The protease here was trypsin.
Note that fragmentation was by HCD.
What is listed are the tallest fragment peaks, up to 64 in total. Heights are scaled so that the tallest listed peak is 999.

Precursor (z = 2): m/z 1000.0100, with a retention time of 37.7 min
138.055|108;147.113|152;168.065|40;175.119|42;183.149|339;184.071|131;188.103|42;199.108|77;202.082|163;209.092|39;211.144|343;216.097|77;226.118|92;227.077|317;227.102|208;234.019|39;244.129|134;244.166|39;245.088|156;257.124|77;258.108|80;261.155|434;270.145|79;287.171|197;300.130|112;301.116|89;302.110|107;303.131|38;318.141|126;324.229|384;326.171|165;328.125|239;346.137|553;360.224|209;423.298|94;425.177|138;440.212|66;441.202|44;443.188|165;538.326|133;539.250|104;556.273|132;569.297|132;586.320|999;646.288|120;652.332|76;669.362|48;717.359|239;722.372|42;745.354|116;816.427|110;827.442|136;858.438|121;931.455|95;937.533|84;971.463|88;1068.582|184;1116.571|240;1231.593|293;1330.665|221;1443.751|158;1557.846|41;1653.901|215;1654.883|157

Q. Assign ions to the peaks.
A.
mz,ion
147.11,y(1)
183.15,internal PI-CO
188.10,internal NT-CO
199.11,internal TP
209.09,internal PE-H2O
211.14,internal PI
216.10,internal NT
227.08,b(2)-H2O
227.10,internal PE
244.13,y(2)-NH3
245.09,b(2)
261.16,y(2)
318.14,a(3)
324.23,internal PIL
326.17,internal PEV
328.13,b(3)-H2O
346.14,b(3)
360.22,y(3)
423.30,internal PILV
425.18,b(4)-H2O
440.21,internal PEVN
443.19,b(4)
538.33,internal PILVD
539.25,b(5)-NH3
556.27,b(5)
569.30,y(5)-NH3
586.32,y(5)
652.33,b(6)-NH3
669.36,b(6)
717.36,y(6)
722.37,y(13)^2
816.43,y(7)
827.44,y(15)^2
931.46,y(8)
1116.57,y(10)
1231.59,y(11)
1330.67,y(12)
1443.75,y(13)
1653.90,y(15)

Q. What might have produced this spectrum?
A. [Carbamyl]-SNTPILVDGKDVMPEVNK
Certainty: high

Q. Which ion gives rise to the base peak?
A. m/z 586.320 corresponds to y(5), i.e. the last 5 residues (PEVNK), charge 1+.

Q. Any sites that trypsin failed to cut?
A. The number of missed sites is 1: after K10.

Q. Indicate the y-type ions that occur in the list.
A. y1, y2, y3, y5, y6, y7, y8, y10, y11, y12, y13 and y15.